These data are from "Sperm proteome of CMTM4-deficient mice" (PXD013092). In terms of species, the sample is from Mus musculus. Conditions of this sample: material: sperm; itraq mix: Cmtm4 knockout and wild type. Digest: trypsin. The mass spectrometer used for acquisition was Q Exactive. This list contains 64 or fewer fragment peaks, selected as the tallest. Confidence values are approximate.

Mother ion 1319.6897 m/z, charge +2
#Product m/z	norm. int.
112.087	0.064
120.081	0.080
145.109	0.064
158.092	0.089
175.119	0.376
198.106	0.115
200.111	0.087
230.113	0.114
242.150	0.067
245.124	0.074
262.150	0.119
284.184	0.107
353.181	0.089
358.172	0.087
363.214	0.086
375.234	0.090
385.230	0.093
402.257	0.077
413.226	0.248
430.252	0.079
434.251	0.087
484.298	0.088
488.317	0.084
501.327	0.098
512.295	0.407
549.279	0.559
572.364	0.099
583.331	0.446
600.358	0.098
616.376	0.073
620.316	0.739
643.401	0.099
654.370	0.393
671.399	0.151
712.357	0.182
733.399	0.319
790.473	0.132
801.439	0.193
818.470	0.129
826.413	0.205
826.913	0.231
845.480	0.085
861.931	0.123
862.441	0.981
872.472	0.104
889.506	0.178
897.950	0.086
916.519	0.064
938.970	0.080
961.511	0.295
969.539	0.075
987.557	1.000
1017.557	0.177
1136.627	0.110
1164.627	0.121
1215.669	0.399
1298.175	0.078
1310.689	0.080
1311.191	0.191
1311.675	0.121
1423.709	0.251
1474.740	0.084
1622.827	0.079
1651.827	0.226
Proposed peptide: [+144.1021]-REVAAFAQFGSDLDAATQQLLSR [0.99]
Calculated mass: 2637.3633 Da | Mass error: +0.6 ppm | Share of listed intensity explained: 67% | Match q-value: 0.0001 | Protein's organism: Mus musculus | Precursor neutral mass: 2637.365 Da
Peak annotations: y9 (987.557); b4-NH3 (583.331); b3-NH3 (512.295); y11 (1215.669); b5-NH3 (654.370); y1 (175.119); b12 (1423.709); b2-NH3 (413.226); b14++ isotope (826.913); b14 (1651.827); b14++ (826.413); b6-NH3 (801.439); parent-H2O++ isotope (1311.191); b12++ (712.357); b7 (889.506); b8 (1017.557); b5 (671.399); a6 (790.473); b6 (818.470); b15++ (861.931); b9 (1164.627); y2 (262.150); internal TQ (230.113); a9 (1136.627); b7-NH3 (872.472); a5 (643.401); a4 (572.364); a3 (501.327); b4 (600.358); y3 (375.234); y1-NH3 (158.092); internal TQQ (358.172); y7 (845.480); y4 (488.317); y14 (1474.740); immonium F (120.081); parent-H2O++ (1310.689); b17-H2O++ (938.970); b2 (430.252); a2 (402.257); y9-H2O (969.539); y2-NH3 (245.124); y5 (616.376); internal QL (242.150); y8 (916.519); tag ion (145.109); immonium R-NH3 (112.087)